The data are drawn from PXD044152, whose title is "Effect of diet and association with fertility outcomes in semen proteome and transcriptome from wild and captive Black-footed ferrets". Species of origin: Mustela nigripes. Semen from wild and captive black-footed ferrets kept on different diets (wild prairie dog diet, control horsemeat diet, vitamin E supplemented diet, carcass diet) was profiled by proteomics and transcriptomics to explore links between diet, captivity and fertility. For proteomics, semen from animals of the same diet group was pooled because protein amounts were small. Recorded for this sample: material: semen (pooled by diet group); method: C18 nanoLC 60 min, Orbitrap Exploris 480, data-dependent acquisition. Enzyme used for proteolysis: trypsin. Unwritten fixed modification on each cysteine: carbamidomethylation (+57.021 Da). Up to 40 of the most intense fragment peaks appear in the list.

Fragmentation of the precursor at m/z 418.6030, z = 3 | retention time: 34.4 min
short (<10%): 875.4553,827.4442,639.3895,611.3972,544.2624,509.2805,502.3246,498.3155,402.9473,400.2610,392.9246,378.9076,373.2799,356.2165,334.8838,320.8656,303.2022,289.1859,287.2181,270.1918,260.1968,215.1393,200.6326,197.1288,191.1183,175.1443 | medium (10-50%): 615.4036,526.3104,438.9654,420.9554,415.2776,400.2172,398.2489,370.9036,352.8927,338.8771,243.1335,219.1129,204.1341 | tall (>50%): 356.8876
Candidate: RLQQLIEILK
Certainty: high, 99%
Calculated mass: 1252.7867 Da; Backbone bonds with an ion: 7 of 9; Measured neutral mass: 1252.787 Da; Residues the ladder does not order: R1-L2, L9-K10
Peak annotations: 260.1968 [y2], 373.2799 [y3], 502.3246 [y4], 615.4036 [y5], 270.1918 [b2], 398.2489 [b3], 526.3104 [b4], 639.3895 [b5], 191.1183 [b3-NH3(2+)], 509.2805 [b4-NH3], 498.3155 [a4], 611.3972 [a5]